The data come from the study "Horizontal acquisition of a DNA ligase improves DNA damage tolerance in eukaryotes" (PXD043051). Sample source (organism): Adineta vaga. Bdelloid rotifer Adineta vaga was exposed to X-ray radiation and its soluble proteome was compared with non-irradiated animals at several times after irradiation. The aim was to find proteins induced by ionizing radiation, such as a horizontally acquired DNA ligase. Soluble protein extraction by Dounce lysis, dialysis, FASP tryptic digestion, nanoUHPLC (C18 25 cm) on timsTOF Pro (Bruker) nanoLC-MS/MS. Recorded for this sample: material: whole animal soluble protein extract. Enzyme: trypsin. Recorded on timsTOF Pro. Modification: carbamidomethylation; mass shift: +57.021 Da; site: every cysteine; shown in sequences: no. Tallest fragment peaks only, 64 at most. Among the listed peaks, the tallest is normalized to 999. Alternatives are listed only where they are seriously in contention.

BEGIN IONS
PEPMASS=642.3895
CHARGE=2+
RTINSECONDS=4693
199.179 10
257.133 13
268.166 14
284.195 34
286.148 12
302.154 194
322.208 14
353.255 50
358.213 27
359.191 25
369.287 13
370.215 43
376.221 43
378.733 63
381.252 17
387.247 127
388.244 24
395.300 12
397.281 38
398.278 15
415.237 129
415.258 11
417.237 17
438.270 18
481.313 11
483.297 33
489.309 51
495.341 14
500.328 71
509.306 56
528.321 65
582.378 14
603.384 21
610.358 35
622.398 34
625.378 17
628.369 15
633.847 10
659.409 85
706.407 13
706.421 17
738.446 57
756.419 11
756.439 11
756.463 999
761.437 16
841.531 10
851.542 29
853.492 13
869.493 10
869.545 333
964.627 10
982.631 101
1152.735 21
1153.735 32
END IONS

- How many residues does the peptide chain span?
  Length: 12 residues.

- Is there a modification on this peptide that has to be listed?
  No modification to report.

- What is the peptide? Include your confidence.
  MGLILPGLIQTK
Posterior probability: 0.99

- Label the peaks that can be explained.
  376.22: y3
659.41: y6
756.46: y7
378.73: y7^2
869.55: y8
982.63: y9
1152.74: y11
302.15: b3
415.24: b4
528.32: b5
625.38: b6
358.21: y3-H2O
359.19: y3-NH3
738.45: y7-H2O
851.54: y8-H2O
964.63: y9-H2O
500.33: a5
268.17: int LPG
284.20: int GLI
381.25: int ILPG
397.28: int GLIL
509.31: int PGLIQ
610.36: int PGLIQT

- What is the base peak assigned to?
  Ion: y7. m/z: 756.463. Corresponds to the last 7 residues (PGLIQTK), charge 1+.

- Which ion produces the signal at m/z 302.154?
  m/z 302.154 corresponds to b3, i.e. the first 3 residues (MGL), charge 1+.

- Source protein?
  Oxidoreductase (IZO911_LOCUS6181, A0A813RWR2, Adineta steineri), residues 542 to 553; the same sequence is also encoded elsewhere (other genes: 5).

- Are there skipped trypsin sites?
  Missed cleavages: none.